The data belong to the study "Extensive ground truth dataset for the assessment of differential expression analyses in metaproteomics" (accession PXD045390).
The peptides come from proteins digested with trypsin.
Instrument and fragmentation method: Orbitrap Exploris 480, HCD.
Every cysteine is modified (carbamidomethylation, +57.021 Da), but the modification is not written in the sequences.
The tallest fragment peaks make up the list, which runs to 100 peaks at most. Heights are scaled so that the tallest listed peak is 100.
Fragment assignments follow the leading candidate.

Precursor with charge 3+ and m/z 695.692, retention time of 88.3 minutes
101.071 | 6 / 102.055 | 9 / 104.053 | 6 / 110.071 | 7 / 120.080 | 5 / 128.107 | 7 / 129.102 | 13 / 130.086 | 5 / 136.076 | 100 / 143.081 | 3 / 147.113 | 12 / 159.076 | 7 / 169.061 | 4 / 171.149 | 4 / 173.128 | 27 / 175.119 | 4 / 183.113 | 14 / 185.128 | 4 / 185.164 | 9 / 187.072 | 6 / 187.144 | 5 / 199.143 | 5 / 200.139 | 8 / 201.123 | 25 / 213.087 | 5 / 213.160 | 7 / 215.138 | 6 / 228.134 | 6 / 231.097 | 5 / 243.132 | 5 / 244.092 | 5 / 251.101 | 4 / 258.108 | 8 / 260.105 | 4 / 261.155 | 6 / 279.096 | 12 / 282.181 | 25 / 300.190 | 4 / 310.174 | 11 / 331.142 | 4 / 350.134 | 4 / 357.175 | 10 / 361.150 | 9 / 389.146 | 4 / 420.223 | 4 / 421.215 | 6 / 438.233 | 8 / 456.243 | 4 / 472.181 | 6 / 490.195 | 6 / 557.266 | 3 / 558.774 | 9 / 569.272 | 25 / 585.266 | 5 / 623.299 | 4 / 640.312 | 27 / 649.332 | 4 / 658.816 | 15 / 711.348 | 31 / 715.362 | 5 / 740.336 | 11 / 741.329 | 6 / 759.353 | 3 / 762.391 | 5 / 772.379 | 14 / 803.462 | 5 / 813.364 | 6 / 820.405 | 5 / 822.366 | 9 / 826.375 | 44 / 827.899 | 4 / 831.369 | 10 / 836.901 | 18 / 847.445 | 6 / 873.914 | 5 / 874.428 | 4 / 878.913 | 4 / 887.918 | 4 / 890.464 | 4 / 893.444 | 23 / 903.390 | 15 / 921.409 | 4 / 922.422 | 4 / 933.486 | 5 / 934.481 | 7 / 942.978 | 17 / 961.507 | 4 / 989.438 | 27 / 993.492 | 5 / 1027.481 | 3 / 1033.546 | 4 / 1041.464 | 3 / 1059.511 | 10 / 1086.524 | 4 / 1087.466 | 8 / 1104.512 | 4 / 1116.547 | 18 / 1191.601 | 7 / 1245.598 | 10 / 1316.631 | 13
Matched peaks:
147.113: y1 +K
261.155: y2 +N
847.445: y7
1116.547: y10 +GPD
558.774: y10^2
1245.598: y11 +E
623.299: y11^2
1316.631: y12 +A
658.816: y12^2
715.362: y13^2 +I
772.379: y14^2 +N
836.901: y15^2 +E
893.444: y16^2 +L
942.978: y17^2 +V
993.492: y18^2 +T
201.123: b2 +VT
300.190: b3 +V
129.102: y1-H2O
130.086: y1-NH3
827.899: y15-H2O^2
183.113: b2-H2O
282.181: b3-H2O
173.128: a2
258.108: int AEG
357.175: int LEN
456.243: int VLEN
102.055: imm E
104.053: imm M
Sequence: VTVLENIAEGPDADRIMNK
Posterior probability: 0.99
Alternatives: n/a
Mods: none | Elemental formula: C88H149N25O31S | Matched intensity: 34% | Cleavages seen: 12 of 18
Likely interfering peptide: EGGYTIHYPSKEETSIYDAAMQYK, charge 4, m/z 696.07; its peaks: b2 187.072, b3 244.092, y2 310.174, y3 438.233, y4 569.272, y5 640.312, y6 711.348, y7 826.375, b8 921.409, y8 989.438